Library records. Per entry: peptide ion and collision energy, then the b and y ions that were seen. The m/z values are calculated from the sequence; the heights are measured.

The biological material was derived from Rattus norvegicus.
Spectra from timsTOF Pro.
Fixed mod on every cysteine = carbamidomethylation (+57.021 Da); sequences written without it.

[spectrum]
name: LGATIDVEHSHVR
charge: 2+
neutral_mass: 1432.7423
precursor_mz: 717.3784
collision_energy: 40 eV
peak_mz  intensity  annotation
242.150  5  b3
274.187  31  y2
343.198  45  b4
411.246  24  y3
456.282  21  b5
498.278  81  y4
571.309  27  b6
635.337  37  y5
670.377  30  b7
764.380  77  y6
799.420  21  b8
863.448  49  y7
936.479  36  b9
978.475  100  y8
1023.511  12  b10
1091.559  11  y9
1192.607  27  y10
1263.644  20  y11
1320.666  19  y12

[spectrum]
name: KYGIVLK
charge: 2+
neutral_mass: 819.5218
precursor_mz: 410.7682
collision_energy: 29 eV
peak_mz  intensity  annotation
260.197  35  y2
292.166  11  b2
349.187  13  b3
359.265  11  y3
462.271  15  b4
472.349  21  y4
529.371  45  y5
561.340  21  b5
674.424  27  b6
692.434  100  y6

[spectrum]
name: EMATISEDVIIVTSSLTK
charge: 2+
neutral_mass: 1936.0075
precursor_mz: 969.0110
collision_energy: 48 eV
peak_mz  intensity  annotation
261.090  60  b2
332.127  100  b3
361.245  42  y3
535.309  83  y5
636.356  58  y6
735.425  27  y7
848.509  50  y8
877.361  34  b8
961.593  63  y9
976.429  54  b9
1060.661  8  y10
1089.513  8  b10
1175.688  52  y11
1304.731  10  y12
1391.763  31  y13
1402.713  80  b13